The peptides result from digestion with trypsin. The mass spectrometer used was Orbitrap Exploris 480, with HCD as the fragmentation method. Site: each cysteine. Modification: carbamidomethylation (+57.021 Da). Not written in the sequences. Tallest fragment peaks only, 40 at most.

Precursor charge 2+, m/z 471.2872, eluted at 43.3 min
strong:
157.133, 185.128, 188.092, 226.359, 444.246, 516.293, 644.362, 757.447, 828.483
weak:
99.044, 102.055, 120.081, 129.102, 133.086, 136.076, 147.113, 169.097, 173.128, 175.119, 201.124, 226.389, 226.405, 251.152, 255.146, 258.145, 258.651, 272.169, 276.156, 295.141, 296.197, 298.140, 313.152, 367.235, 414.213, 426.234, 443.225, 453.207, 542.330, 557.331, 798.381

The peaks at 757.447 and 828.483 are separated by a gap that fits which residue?
Gap: 71.036 | Match: alanine (A) | Residue mass: 71.037

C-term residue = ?
Lysine, symbol K.

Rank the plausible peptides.
1. LALSIPAEK | 99%

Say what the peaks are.
y1 at 147.113, y2 at 276.156, y4 at 444.246, y5 at 557.331, y6 at 644.362, y7 at 757.447, y8 at 828.483, b2 at 185.128, y1-H2O at 129.102, y2-H2O at 258.145, y4-H2O at 426.234, b4-H2O at 367.235, a2 at 157.133, internal-PA at 169.097, internal-LS-CO at 173.128, internal-LS at 201.124, internal-PAE at 298.140, imm(E) at 102.055